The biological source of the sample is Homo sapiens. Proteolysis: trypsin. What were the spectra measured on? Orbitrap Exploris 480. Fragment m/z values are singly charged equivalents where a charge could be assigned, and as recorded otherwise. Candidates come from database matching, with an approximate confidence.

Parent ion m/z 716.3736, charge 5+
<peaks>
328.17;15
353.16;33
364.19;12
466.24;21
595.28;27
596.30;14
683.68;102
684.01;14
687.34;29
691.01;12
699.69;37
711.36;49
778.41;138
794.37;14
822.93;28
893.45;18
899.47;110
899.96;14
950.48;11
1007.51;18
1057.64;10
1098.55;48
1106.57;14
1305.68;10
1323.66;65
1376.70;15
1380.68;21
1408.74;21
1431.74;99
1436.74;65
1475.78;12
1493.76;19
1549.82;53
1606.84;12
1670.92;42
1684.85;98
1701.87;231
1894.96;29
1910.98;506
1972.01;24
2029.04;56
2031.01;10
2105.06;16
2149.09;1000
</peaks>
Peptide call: MPYLSHQQLPAGILPMVPEVAQAVGVSQGHH(cam)TK, probability 15%; MPYLSHQQLPAGILPMVPEVAQAVGVSQGH(cam)HTK, probability 15%
Neutral mass: 3576.832 Da
Fragment ions (top candidate):
mz,ion
1701.87,y16
1684.85,y16-NH3
1436.74,b13
1323.66,b12
2029.04,y19
1549.82,b14
1098.55,b9
353.16,int. SHQ
1408.74,a13
466.24,int. LSHQ
1007.51,y9
328.17,int. PMV
1376.70,y13
1106.57,y10
596.30,int. PEVAQA
1475.78,y14
364.19,int. YLS
950.48,y8
1305.68,y12